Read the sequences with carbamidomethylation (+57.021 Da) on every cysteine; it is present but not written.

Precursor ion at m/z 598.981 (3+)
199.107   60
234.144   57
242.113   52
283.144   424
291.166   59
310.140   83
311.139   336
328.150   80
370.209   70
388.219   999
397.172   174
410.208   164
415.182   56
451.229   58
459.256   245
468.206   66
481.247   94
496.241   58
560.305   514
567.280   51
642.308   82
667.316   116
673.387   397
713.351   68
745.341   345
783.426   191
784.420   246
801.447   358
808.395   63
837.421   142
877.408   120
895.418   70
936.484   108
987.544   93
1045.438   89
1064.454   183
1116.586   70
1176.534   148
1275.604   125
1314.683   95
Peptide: FYVAPTESVQITAPGSK - 0.99
Mods: none
Calculated mass: 1793.9200 Da
Explained intensity: 75%
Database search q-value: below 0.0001
Measured neutral mass: 1793.921 Da
Order not shown by the fragments: F1-Y2, P5-T6, S16-K17
Peak identities: 199.107: internal PT | 234.144: y2+ | 242.113: internal PGS | 283.144: a2+ | 291.166: y3+ | 310.140: internal PTE-H2O | 311.139: b2+ | 328.150: internal PTE | 370.209: y4-H2O+ | 388.219: y4+ | 410.208: b3+ | 415.182: internal PTES | 459.256: y5+ | 481.247: b4+ | 560.305: y6+ | 642.308: internal PTESVQ | 673.387: y7+ | 783.426: y8-H2O+ | 784.420: y8-NH3+ | 801.447: y8+ | 808.395: b7+ | 877.408: b8-H2O+ | 895.418: b8+ | 987.544: y10+ | 1116.586: y11+ | 1314.683: y13+

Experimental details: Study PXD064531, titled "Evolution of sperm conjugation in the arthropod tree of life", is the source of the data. Recorded for this sample: organism: Cuerna striata; material: spermatostyles (pooled from several males); extract: SDS-PAGE gel slice, in-gel tryptic digest; fraction: gel slice 3. The digestion used trypsin. The mass spectrometer used for acquisition was Orbitrap Fusion Lumos.